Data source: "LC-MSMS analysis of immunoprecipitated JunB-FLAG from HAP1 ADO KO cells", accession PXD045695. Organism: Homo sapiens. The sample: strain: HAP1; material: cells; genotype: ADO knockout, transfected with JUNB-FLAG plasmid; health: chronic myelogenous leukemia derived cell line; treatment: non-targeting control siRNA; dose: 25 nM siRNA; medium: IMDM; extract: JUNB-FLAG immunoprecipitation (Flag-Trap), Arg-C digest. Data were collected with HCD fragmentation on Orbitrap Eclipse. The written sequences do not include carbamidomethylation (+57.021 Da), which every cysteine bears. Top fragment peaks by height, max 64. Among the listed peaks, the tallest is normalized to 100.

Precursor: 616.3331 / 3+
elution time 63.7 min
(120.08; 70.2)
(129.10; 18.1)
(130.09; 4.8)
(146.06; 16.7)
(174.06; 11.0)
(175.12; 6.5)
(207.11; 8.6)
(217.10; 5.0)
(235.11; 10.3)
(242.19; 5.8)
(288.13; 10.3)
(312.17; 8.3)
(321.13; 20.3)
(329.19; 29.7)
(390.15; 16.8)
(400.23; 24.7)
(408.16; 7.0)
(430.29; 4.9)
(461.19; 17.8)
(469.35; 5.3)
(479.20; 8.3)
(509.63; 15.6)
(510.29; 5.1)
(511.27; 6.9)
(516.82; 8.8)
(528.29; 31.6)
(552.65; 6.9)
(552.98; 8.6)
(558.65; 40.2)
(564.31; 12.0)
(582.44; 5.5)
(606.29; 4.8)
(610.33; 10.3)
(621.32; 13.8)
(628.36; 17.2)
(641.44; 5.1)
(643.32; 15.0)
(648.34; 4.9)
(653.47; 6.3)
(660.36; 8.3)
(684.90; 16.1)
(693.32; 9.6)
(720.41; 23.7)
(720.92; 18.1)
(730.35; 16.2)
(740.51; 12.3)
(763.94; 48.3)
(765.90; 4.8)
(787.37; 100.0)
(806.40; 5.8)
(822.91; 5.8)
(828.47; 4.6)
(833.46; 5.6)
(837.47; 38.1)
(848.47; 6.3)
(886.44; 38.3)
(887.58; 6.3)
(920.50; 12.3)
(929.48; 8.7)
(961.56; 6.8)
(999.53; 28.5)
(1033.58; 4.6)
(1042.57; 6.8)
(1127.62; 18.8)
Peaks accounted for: y1 +R (175.12); y3 +PG (329.19); y4 +A (400.23); y5 +Q (528.29); y6 +D (643.32); y7 +S (730.35); y8 +G (787.37); y9 +V (886.44); y10 +L (999.53); y11 +K (1127.62); y11(2+) (564.31); y12(2+) +K (628.36); y13(2+) +L (684.90); y15(2+) +SA (763.94); y15(3+) (509.63); y16(2+) +F (837.47); y16(3+) (558.65); b1 +[+42.0106]-M (174.06); b2 +F (321.13); b3 +S (408.16); b4 +A (479.20); b7 +LKK (848.47); b8 +L (961.56); b12(2+) (660.36); y3-NH3 (312.17); y5-NH3 (511.27); y16-H2O(2+) (828.47); b3-H2O (390.15); b4-H2O (461.19); a1 (146.06); prec-H2O(3+) (610.33); internal FS-CO (207.11); internal FS-H2O (217.10); internal FS (235.11); internal LK (242.19); internal KKLV (469.35); immonium F (120.08)
Proposed sequence: [+42.0106]-MFSALKKLVGSDQAPGR
Conf.: secure, 99%
PTMs: acetylation on the N-terminus
Monoisotopic mass: 1845.9771 Da
Intensity explained: 76%
Neutral mass: 1845.977 Da
Order not fixed by the main ion series: P15-G16